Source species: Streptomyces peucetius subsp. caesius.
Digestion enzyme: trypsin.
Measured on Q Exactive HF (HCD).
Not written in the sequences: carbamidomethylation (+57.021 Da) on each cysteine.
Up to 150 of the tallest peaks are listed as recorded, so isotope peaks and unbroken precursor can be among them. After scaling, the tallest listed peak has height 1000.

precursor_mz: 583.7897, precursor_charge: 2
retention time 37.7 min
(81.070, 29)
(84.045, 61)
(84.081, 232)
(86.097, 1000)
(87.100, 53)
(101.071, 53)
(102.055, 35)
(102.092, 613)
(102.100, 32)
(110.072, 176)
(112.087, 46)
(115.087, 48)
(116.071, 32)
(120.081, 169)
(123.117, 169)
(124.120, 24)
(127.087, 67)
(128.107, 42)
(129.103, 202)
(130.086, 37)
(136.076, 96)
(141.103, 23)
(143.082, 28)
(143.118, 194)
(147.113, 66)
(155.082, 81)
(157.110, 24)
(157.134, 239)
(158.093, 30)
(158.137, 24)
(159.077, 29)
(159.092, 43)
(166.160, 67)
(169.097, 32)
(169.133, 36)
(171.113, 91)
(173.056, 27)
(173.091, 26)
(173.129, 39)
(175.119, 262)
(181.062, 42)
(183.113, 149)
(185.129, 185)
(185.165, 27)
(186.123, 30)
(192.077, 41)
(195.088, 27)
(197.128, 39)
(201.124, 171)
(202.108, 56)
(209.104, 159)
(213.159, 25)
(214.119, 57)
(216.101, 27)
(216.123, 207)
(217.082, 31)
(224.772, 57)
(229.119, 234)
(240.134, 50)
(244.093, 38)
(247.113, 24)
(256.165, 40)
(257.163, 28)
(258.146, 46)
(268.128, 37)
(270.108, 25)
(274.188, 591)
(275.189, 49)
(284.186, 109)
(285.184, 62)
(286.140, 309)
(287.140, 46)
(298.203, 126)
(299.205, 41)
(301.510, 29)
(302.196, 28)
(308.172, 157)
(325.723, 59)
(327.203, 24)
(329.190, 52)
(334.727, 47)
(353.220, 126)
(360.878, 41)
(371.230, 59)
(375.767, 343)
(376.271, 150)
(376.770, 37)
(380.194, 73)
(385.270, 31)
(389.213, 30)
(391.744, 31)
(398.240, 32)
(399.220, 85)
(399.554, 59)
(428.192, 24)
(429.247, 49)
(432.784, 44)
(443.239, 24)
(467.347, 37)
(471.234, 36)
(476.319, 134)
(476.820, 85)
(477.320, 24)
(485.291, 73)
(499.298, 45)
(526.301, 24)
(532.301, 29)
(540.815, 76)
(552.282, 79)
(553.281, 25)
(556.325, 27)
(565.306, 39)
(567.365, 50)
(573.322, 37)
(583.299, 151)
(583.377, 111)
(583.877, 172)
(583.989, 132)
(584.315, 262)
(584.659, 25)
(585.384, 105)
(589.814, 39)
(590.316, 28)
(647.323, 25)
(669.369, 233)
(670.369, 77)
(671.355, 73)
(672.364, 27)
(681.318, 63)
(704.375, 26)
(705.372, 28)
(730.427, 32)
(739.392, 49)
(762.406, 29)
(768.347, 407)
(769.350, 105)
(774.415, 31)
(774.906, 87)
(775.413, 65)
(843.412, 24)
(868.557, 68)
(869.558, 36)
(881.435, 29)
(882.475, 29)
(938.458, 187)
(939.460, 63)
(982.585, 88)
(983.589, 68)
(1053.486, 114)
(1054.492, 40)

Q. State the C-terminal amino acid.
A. Arginine (R)

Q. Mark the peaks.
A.
| m/z | ion |
|---|---|
| 86.097 | immonium L/I |
| 274.188 | y2 |
| 768.347 | y6 |
| 286.140 | b3 |
| 175.119 | y1 |
| 229.119 | b2 |
| 938.458 | y8 |
| 201.124 | a2 |
| 1053.486 | y9 |
| 769.350 | y6+i |
| 136.076 | immonium Y |
| 399.220 | b4 |
| 552.282 | y4 |
| 681.318 | y5 |
| 939.460 | y8+i |
| 84.045 | immonium E-18 |
| 371.230 | a4 |
| 87.100 | immonium L/I+i |
| 275.189 | y2+i |
| 258.146 | a3 |
| 112.087 | immonium R-17 |
| 1054.492 | y9+i |
| 268.128 | b3-18 |
| 102.055 | immonium E |
| 389.213 | y3 |
| 158.093 | y1-17 |
| 881.435 | y7 |
| 257.163 | y2-17 |
| 553.281 | y4+i |
| 157.110 | y1-18 |

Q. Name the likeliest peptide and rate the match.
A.
1) LDGLSEYDVR	very strong, 99%

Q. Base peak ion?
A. m/z 86.097 is immonium L/I: the immonium ion of leucine or isoleucine.

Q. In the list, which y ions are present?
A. y1, y2, y3, y4, y5, y6, y7, y8 and y9.